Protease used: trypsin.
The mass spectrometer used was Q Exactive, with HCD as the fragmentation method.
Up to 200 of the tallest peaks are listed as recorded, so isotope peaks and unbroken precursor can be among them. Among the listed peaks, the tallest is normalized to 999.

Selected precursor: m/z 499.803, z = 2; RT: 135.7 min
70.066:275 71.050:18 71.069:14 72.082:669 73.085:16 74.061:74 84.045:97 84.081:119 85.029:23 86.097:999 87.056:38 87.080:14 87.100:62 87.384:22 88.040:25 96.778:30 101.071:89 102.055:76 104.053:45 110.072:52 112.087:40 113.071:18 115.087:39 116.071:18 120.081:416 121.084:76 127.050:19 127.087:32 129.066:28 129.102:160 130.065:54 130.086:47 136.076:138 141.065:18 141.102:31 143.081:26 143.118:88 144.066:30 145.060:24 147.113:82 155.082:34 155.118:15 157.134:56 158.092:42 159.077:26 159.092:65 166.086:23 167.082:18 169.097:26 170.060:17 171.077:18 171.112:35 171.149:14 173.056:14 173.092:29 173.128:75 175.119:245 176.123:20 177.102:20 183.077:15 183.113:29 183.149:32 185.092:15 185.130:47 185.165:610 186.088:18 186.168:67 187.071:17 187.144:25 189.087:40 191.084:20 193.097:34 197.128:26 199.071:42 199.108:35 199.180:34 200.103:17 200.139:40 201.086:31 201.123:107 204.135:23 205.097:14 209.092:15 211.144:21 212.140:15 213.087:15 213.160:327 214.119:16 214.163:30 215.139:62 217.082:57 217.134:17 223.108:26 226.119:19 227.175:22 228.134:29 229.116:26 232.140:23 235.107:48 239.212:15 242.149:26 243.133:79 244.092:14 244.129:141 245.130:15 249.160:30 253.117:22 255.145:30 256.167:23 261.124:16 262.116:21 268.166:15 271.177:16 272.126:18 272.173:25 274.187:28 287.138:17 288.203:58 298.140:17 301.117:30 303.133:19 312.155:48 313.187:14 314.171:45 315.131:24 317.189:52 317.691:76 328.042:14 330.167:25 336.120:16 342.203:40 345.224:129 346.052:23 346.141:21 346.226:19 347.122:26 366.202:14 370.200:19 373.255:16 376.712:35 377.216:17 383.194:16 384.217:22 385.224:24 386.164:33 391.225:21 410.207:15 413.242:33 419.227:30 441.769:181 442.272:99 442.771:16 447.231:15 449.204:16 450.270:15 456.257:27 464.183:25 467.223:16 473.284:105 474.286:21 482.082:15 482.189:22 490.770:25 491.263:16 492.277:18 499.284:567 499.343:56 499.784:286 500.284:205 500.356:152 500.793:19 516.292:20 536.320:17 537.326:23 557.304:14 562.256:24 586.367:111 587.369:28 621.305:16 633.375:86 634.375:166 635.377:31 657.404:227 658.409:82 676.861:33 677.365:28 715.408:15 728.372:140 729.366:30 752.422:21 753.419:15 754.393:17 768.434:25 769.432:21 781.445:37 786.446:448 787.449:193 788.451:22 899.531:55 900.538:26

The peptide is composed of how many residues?
It has 9 residues.

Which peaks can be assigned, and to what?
{"86.097": "L/I immonium", "72.082": "V immonium", "185.165": "a2", "786.446": "y7", "213.160": "b2", "175.119": "y1", "657.404": "y6", "787.449": "y7 13C", "345.224": "y3", "586.367": "y5", "473.284": "y4", "84.045": "E-H2O immonium", "101.071": "Q immonium", "143.118": "GL-CO internal", "658.409": "y6 13C", "243.133": "LE internal", "102.055": "E immonium", "186.168": "a2 13C", "215.139": "LE-CO internal", "87.100": "L/I immonium 13C", "288.203": "y2", "157.134": "AL-CO internal", "899.531": "y8", "185.130": "AL internal", "314.171": "LEA internal", "158.092": "y1-NH3", "112.087": "R-NH3 immonium", "342.203": "b3", "171.112": "GL internal", "413.242": "b4", "201.086": "EA internal", "214.163": "b2 13C", "173.092": "EA-CO internal", "587.369": "y5 13C", "456.257": "y4-NH3", "900.538": "y8 13C", "242.149": "LQ internal", "768.434": "y7-H2O", "788.451": "y7 13C2", "769.432": "y7-H2O 13C", "474.286": "y4 13C", "176.123": "y1 13C", "346.226": "y3 13C", "186.088": "QG internal", "271.177": "y2-NH3", "73.085": "V immonium 13C", "450.270": "y8 2+", "183.077": "EA-H2O internal", "313.187": "ALQ internal"}

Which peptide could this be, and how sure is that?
{"VLEALQGLR": 0.99}

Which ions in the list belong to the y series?
y1, y2, y3, y4, y5, y6, y7 and y8.

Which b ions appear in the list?
b2, b3 and b4.